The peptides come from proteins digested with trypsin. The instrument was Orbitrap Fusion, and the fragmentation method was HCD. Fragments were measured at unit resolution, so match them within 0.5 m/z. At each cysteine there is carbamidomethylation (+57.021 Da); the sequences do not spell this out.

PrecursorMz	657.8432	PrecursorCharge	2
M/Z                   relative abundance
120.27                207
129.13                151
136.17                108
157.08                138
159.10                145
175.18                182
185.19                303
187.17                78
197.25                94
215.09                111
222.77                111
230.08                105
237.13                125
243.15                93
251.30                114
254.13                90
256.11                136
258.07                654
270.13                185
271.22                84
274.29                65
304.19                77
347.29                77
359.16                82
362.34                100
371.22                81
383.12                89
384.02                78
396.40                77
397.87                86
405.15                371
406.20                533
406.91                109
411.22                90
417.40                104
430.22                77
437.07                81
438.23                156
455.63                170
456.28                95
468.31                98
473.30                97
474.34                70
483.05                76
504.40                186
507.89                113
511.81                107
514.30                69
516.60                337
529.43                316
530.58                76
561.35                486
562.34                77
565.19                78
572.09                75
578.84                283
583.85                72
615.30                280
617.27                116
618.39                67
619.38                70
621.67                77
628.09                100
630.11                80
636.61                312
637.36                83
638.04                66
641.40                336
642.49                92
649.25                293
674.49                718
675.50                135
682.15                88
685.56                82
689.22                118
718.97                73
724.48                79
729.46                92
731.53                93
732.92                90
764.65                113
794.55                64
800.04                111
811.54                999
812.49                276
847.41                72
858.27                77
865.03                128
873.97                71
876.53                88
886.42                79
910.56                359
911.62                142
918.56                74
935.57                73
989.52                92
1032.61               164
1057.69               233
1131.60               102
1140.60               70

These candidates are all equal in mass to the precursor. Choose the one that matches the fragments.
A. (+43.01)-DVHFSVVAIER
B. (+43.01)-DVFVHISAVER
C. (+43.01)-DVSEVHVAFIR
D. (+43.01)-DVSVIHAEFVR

Candidate B: (+43.01)-DVFVHISAVER.

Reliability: 90%
Assignments: 120.27 is imm(F), 157.08 is y_1-H2O, 159.10 is b_1, 175.18 is y_1, 258.07 is b_2, 304.19 is y_2, 405.15 is b_3, 406.20 is y_7^2, 474.34 is y_4, 504.40 is b_4, 529.43 is y_9^2, 561.35 is y_5, 562.34 is y_5 iso1, 641.40 is b_5, 642.49 is b_5 iso1, 674.49 is y_6, 675.50 is y_6 iso1, 794.55 is y_7-NH3, 811.54 is y_7, 812.49 is y_7 iso1, 910.56 is y_8, 911.62 is y_8 iso1, 1057.69 is y_9, 1140.60 is b_10